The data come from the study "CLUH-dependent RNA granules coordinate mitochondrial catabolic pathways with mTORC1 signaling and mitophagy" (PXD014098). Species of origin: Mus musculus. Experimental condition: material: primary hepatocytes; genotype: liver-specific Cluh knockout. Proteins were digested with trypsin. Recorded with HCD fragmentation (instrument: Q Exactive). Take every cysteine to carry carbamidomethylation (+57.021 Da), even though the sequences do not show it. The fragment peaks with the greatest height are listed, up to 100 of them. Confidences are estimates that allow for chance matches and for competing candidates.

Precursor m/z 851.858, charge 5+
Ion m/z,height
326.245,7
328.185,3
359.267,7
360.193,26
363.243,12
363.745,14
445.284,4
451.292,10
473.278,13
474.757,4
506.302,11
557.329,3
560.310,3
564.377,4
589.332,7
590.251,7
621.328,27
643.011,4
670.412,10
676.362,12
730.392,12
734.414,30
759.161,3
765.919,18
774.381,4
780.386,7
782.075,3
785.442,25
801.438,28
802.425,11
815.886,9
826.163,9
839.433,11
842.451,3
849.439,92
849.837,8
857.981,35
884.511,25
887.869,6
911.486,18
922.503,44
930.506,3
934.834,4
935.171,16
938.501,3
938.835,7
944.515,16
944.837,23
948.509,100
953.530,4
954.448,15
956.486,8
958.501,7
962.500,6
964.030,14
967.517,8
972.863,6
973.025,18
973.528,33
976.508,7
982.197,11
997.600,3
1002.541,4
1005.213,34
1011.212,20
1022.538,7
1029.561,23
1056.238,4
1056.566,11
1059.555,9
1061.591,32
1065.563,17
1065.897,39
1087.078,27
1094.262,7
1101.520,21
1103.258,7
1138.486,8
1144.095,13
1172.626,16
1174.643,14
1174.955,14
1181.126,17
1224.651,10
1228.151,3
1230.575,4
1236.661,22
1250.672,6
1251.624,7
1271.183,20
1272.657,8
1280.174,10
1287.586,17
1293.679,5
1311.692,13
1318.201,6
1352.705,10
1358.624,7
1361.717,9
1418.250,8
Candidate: LADLIERDRTYLAALETLDNGKPYVISYLVDLDM(ox)VLK - 99%
Modified residues: oxidation on M34
Molecular formula: C192H312N46O60S
Calculated monoisotopic mass: 4254.2498 Da
Intensity explained: 63%
Backbone bonds with an ion: 22 of 36
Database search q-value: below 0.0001
Source protein: Aldehyde dehydrogenase, mitochondrial (Aldh2, P47738)
Protein positions: 110-146
Species: Mus musculus
Precursor neutral mass: 4254.254 Da
Peak labels:
int LVD	328.185
y3	359.267
int PYV	360.193
int PYVI	473.278
y8²⁺	474.757
y4	506.302
y5-CH4SO	557.329
int PYVIS	560.310
y5	621.328
y6-CH4SO	670.412
b12²⁺	730.392
y6	734.414
b13²⁺	765.919
b21³⁺	782.075
y7-CH4SO	785.442
b14²⁺	801.438
y7	849.439
b15²⁺	857.981
y8-CH4SO	884.511
b24³⁺	911.486
b16²⁺	922.503
y8-H2O	930.506
b25³⁺	944.515
y8	948.509
b17-H2O²⁺	964.030
b17²⁺	973.025
b17²⁺ iso1	973.528
b26³⁺	982.197
y9-CH4SO	997.600
b27³⁺	1011.212
b18²⁺	1029.561
y9	1061.591
b28³⁺	1065.563
b28³⁺ iso1	1065.897
b19²⁺	1087.078
b29³⁺	1103.258
b20²⁺	1144.095
b21²⁺	1172.626
y10	1224.651
b22-NH3²⁺	1228.151
b22²⁺	1236.661
b33³⁺	1250.672
y11-H2O	1293.679
y11	1311.692
Looks chimeric with: VLILGSGGLSIGQAGEFDYSGSQAVK [z=3] - b3 326.245, y6 589.332, y7 676.362, y8 839.433, y10 1101.520, y12 1287.586, y13 1358.624